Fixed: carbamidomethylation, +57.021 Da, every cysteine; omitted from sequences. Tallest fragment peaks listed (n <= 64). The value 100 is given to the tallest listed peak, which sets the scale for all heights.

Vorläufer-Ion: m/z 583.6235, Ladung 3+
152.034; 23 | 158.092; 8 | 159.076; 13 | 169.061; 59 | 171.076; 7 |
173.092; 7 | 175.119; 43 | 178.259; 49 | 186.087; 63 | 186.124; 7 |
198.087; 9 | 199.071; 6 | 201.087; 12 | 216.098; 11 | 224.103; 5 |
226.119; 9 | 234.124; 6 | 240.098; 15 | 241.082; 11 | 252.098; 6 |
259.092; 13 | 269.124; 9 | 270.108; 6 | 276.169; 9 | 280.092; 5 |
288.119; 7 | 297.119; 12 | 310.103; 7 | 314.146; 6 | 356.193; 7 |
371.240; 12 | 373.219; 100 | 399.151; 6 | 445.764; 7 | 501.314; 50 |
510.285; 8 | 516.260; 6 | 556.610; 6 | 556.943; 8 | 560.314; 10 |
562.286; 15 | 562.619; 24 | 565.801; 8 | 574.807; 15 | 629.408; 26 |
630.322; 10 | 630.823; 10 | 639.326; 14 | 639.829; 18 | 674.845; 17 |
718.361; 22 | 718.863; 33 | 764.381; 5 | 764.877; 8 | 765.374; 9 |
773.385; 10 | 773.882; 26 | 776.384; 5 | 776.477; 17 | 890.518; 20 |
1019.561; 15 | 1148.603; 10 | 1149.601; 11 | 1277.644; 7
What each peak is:
y1: 175.12
y2: 276.17
y3: 373.22
y4: 501.31
y5: 629.41
y6: 776.48
y7: 890.52
y7^2+: 445.76
y8: 1019.56
y8^2+: 510.29
y9: 1148.60
y9^2+: 574.81
y10: 1277.64
y10^2+: 639.33
y11^2+: 674.85
y12^2+: 718.36
b2: 186.09
b3: 314.15
y3-NH3: 356.19
y9-H2O^2+: 565.80
y10-H2O^2+: 630.32
y13-H2O^2+: 773.39
y13-NH3^2+: 773.88
b2-NH3: 169.06
b3-NH3: 297.12
a2: 158.09
int. SA: 159.08
int. AE-CO: 173.09
int. QS-H2O: 198.09
int. AE: 201.09
int. QS: 216.10
int. EE-H2O: 241.08
int. EE: 259.09
int. SAE-H2O: 270.11
int. SAE: 288.12
y10-H2O^2+ 13C: 630.82
y10^2+ 13C: 639.83
y12^2+ 13C: 718.86
y9 13C: 1149.60
Rank 1: GQQSAEEENFKKPTR (high, 99%)
Protein match: Mortality factor 4-like protein 2 (MORF4L2, Q15014)
Position in protein: 12-26
Species: Homo sapiens
Precursor neutral mass: 1747.849 Da
Stretches of unproven order: G1-Q2

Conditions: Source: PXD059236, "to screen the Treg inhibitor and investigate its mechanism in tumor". Source species: Homo sapiens. Protein cleavage by trypsin. Instrument used: Orbitrap Fusion Lumos. Fragmentation used: HCD.